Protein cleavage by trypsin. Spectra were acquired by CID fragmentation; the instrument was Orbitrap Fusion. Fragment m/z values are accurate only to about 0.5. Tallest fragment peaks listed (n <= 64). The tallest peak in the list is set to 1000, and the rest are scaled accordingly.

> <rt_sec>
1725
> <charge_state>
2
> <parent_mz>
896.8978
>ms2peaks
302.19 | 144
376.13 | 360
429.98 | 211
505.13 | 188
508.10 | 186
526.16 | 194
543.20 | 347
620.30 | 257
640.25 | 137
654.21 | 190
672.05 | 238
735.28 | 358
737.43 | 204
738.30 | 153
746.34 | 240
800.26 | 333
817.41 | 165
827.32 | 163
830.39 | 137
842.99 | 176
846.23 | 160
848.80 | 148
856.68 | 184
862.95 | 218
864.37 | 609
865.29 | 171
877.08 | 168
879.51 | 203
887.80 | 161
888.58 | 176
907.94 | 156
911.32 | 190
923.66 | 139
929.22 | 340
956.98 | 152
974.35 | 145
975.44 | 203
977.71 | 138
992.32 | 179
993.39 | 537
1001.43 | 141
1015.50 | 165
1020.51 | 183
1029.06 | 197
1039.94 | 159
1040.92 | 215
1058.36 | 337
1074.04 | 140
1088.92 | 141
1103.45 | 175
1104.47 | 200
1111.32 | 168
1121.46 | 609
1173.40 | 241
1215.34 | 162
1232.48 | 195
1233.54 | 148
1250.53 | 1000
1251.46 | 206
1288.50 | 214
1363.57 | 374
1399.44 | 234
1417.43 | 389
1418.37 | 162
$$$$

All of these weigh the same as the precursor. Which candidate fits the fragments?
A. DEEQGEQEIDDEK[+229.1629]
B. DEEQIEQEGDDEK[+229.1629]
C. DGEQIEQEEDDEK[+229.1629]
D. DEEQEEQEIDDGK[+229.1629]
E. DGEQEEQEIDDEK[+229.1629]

C

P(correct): 0.99
Peak annotations: y1 at 376.13; b4 at 429.98; y2 at 505.13; b5-NH3 at 526.16; b5 at 543.20; y3 at 620.30; b6-H2O at 654.21; y4 at 735.28; y10++ at 746.34; b7 at 800.26; y5 at 864.37; y5 M+1 at 865.29; precursor-H2O++ at 887.80; b8-H2O at 911.32; b8 at 929.22; y6 at 993.39; b9 at 1058.36; y7-H2O at 1103.45; y7-NH3 at 1104.47; y7 at 1121.46; b10 at 1173.40; y8-H2O at 1232.48; y8-H2O M+1 at 1233.54; y8 at 1250.53; y8 M+1 at 1251.46; b11 at 1288.50; y9 at 1363.57; b12-H2O at 1399.44; b12 at 1417.43; b12 M+1 at 1418.37